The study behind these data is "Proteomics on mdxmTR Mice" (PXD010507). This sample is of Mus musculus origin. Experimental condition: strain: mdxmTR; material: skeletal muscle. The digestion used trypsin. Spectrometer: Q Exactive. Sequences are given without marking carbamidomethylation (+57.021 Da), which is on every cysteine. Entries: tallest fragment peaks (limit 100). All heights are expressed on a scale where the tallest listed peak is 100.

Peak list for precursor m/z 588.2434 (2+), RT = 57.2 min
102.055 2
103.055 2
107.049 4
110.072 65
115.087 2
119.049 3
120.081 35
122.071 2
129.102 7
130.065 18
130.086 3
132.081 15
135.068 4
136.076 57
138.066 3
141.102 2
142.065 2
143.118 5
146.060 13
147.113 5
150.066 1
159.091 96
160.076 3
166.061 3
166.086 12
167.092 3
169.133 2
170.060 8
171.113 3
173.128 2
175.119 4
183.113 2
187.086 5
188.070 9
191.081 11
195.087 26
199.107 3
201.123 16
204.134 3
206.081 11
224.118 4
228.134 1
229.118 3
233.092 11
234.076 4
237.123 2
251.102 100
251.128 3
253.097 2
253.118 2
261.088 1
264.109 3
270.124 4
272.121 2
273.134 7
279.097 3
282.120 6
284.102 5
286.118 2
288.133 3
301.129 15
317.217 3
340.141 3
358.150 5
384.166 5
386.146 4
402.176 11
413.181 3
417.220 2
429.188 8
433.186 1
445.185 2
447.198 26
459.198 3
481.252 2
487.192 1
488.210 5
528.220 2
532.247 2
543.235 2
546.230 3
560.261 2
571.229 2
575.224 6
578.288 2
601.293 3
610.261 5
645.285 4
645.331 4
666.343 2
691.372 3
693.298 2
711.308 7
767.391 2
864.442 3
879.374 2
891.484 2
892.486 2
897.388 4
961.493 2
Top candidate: DYWTYHGSF
Confidence: 85%
Competing matches: none in contention
Mods: none
Chemical formula: C57H66N12O16
Monoisotopic mass: 1174.4720 Da
Precursor error: +0.2 ppm
Matched intensity: 64%
Bonds covered: 6 of 8
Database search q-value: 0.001
Species: Mus musculus
Precursor neutral mass: 1174.472 Da
Cleavage: one end was not made by the enzyme
Order not fixed by the main ion series: D1-Y2, H6-G7
Peaks accounted for: 251.102 -> a(2) | 159.091 -> Imm-W | 110.072 -> Imm-H | 136.076 -> Imm-Y | 120.081 -> Imm-F | 447.198 -> y(4) | 195.087 -> int HG | 301.129 -> int YH | 166.086 -> y(1) | 402.176 -> int TYH | 429.188 -> y(4)-H2O | 273.134 -> int YH-CO | 711.308 -> y(6) | 282.120 -> int HGS | 384.166 -> int TYH-H2O | 610.261 -> y(5) | 358.150 -> int YHG | 897.388 -> y(7) | 270.124 -> int WT-H2O | 279.097 -> b(2) | 288.133 -> int WT | 459.198 -> int TYHG | 167.092 -> int HG-CO | 264.109 -> int HGS-H2O | 693.298 -> y(6)-H2O | 445.185 -> int YHGS | 253.118 -> y(2) | 879.374 -> y(7)-H2O | 261.088 -> b(2)-H2O